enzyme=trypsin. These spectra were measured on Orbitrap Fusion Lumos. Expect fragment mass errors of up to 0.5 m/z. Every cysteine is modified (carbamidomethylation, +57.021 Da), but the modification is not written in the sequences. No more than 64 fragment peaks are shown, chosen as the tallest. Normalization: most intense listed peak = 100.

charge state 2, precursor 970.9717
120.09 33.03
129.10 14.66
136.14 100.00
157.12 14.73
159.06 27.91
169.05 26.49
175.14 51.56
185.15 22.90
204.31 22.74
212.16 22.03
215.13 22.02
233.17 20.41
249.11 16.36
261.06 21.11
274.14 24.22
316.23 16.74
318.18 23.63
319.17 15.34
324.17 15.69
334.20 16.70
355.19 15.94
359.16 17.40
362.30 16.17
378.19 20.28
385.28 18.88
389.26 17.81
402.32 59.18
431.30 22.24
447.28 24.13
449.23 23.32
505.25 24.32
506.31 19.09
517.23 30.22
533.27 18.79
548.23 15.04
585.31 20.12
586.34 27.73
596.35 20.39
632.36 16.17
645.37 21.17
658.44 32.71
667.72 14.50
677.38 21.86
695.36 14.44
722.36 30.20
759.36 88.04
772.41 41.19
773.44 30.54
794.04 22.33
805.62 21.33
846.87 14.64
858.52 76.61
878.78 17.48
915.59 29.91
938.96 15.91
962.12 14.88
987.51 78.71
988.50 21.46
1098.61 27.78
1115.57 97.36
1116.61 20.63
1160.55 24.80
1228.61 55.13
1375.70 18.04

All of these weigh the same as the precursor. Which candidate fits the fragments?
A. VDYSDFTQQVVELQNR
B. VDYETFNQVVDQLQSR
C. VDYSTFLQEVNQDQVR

Candidate C: VDYSTFLQEVNQDQVR. b and y ions matched to peaks: 3 for A, 4 for B and 13 for C.

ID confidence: 99%
Ions assigned: {"120.09": "F immonium", "136.14": "Y immonium", "157.12": "y_1-H2O", "175.14": "y_1", "215.13": "b_2", "274.14": "y_2", "378.19": "b_3", "385.28": "y_3-NH3", "402.32": "y_3", "447.28": "b_4-H2O", "517.23": "y_4", "548.23": "b_5-H2O", "645.37": "y_5", "695.36": "b_6-H2O", "759.36": "y_6", "858.52": "y_7", "962.12": "precursor-H2O++", "987.51": "y_8", "988.50": "y_8 M+1", "1115.57": "y_9", "1116.61": "y_9 M+1", "1228.61": "y_10", "1375.70": "y_11"}